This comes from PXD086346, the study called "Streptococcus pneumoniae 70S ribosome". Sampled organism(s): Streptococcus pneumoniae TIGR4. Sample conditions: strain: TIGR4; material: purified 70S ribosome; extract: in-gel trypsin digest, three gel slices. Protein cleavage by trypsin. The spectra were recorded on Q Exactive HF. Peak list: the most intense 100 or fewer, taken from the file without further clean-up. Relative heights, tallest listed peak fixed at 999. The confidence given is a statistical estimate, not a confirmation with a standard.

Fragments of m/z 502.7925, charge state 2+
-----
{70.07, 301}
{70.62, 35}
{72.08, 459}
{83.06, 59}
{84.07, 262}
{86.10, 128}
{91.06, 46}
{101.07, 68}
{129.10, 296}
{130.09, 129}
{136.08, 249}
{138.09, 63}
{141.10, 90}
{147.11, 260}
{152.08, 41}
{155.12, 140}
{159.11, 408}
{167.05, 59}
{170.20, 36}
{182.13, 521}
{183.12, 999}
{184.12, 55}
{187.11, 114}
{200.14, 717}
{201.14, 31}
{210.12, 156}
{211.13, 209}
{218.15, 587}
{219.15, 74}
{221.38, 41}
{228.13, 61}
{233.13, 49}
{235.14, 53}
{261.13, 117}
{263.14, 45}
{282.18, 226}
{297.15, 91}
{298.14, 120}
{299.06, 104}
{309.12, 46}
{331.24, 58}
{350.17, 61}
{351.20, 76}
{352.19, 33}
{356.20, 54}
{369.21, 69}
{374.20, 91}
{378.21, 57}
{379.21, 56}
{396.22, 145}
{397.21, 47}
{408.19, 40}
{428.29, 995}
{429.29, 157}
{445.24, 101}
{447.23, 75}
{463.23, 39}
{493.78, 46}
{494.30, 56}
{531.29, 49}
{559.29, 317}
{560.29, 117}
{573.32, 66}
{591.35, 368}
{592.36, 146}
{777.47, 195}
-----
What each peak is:
y1	147.11
y2	218.15
y3	331.24
y4	428.29
y5	591.35
b2	228.13
y1-NH3	130.09
b2-H2O	210.12
b3-H2O	297.15
b3-NH3	298.14
b4-H2O	396.22
b4-NH3	397.21
b5-H2O	559.29
a1	101.07
a2	200.14
prec-H2O 2+	493.78
int(VS-CO)	159.11
int(VS)	187.11
int(YP-CO)	233.13
int(VY-CO)	235.14
int(YP)	261.13
int(VY)	263.14
int(PIA)	282.18
int(SVY)	350.17
int(YPIA)	445.24
int(SVYP)	447.23
immonium P	70.07
immonium V	72.08
immonium L/I	86.10
immonium Y	136.08
y2 M+1	219.15
y4 M+1	429.29
b5-H2O M+1	560.29
y5 M+1	592.36
Top candidate: QVSVYPIAK (99%)
Molecular formula: C47H77N11O13
Calculated monoisotopic mass: 1003.5702 Da
Matched intensity: 64%
Source protein: Large ribosomal subunit protein bL27 (rpmA, P66135)
Residues: 86-94
Taxon: Streptococcus pneumoniae
Precursor neutral mass: 1003.570 Da